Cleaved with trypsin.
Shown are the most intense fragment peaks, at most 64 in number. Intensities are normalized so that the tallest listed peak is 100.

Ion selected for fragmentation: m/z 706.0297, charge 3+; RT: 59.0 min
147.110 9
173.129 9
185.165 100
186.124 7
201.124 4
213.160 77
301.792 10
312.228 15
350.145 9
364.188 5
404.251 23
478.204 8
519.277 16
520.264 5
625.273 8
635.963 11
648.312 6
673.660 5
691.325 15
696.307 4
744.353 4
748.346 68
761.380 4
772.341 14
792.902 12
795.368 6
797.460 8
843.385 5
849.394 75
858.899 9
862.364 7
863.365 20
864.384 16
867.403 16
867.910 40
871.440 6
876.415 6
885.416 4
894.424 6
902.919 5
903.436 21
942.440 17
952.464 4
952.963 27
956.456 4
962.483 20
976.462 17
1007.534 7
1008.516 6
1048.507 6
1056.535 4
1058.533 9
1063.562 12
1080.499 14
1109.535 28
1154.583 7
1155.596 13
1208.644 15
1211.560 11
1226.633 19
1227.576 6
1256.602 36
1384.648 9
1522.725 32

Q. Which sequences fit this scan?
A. IVVAPDHQFFLTGGDDGTVK [almost certain]

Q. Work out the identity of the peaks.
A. {"173.129": "internal TV-CO", "185.165": "a2", "201.124": "internal TV", "213.160": "b2", "312.228": "b3", "350.145": "internal PDH", "404.251": "y4", "478.204": "internal PDHQ", "519.277": "y5", "625.273": "internal PDHQF", "691.325": "y7", "748.346": "y8", "761.380": "y14^2", "772.341": "internal PDHQFF", "849.394": "y9", "858.899": "y16-NH3^2", "867.403": "y16^2", "876.415": "b17-H2O^2", "885.416": "b17^2", "894.424": "y17-NH3^2", "902.919": "y17^2", "952.464": "y18^2", "962.483": "y10", "976.462": "b19-H2O^2", "1007.534": "b9", "1058.533": "p^2", "1109.535": "y11", "1154.583": "b10", "1256.602": "y12", "1384.648": "y13"}

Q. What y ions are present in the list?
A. y4, y5, y7, y8, y9, y10, y11, y12, y13, y14, y16, y17 and y18.

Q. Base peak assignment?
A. That peak, m/z 185.165, is a2: the first 2 residues (IV), charge 1+, minus CO.